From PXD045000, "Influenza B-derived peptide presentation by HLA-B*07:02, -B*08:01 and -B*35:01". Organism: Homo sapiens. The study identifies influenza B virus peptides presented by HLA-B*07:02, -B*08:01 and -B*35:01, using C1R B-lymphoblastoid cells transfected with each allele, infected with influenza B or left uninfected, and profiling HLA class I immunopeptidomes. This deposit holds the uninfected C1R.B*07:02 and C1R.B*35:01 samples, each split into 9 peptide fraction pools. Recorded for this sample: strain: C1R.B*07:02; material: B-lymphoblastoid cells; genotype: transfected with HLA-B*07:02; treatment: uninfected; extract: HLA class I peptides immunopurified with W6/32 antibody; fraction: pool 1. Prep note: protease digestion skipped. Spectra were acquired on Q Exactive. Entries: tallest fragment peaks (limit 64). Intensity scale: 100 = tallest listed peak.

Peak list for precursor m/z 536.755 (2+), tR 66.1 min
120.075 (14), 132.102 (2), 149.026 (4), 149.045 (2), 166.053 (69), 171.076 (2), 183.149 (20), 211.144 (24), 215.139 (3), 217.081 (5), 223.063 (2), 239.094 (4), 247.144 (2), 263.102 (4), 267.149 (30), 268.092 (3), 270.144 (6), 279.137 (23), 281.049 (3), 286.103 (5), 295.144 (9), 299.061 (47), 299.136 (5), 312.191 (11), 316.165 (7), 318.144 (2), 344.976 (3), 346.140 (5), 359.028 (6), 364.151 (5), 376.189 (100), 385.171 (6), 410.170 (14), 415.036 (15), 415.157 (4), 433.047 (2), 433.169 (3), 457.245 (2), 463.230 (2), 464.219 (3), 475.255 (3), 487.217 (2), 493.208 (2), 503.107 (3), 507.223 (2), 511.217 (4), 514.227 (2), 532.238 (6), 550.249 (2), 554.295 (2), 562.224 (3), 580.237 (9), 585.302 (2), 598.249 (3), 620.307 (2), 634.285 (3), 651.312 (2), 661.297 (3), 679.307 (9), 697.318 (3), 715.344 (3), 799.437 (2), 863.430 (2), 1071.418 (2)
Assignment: FFDTSVPLM[Oxidation] [firm]
Monoisotopic mass: 1071.4947 Da
Bonds covered: 7 of 8
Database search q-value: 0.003
From protein: Syntaxin-16 (STX16, O14662)
Protein positions: 197-205
Measured neutral mass: 1071.495 Da
Order not fixed by the main ion series: none
Labelled peaks: y3 376.189, y1 166.053, a2 267.149, int. PL 211.144, y2 279.137, int. PL-CO 183.149, b3 410.170, y3-CH4SO 312.191, b5-H2O 580.237, b2 295.144, b6-H2O 679.307, int. DT 217.081, int. FDT 364.151, int. FDT-H2O 346.140, b4 511.217, int. FD 263.102, y2-CH4SO 215.139, b5 598.249, y4 475.255, b6 697.318, y4-H2O 457.245, b4-H2O 493.208